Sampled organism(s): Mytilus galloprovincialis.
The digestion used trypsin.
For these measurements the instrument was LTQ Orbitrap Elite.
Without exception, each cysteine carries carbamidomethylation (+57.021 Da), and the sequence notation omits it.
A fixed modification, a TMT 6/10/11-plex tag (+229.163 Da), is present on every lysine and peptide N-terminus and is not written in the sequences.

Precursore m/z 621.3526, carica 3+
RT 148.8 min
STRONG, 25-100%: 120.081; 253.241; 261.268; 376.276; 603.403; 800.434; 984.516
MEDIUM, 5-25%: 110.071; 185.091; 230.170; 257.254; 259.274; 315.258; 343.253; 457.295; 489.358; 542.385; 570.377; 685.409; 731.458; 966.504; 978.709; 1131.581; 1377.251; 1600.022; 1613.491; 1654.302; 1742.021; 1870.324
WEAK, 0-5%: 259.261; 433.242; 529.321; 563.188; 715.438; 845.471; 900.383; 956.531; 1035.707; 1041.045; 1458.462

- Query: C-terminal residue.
  K, that is, lysine.

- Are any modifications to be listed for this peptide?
  No, none to report.

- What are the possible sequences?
  - INIDDPSFQNIK (99%)

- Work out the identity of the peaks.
  120.081 [imm. F], 185.091 [int. PS], 230.170 [tag ion], 315.258 [a1], 343.253 [b1], 376.276 [y1], 457.295 [b2], 489.358 [y2], 542.385 [a3], 570.377 [b3], 603.403 [y3], 685.409 [b4], 731.458 [y4], 800.434 [b5], 966.504 [b7-H2O], 984.516 [b7], 1131.581 [b8]

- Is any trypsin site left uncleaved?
  None were missed.

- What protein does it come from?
  Uncharacterized protein (AM593_01734, A0A3L5TVL3), residues 45 to 56; the same sequence is also encoded elsewhere (other genes: 1).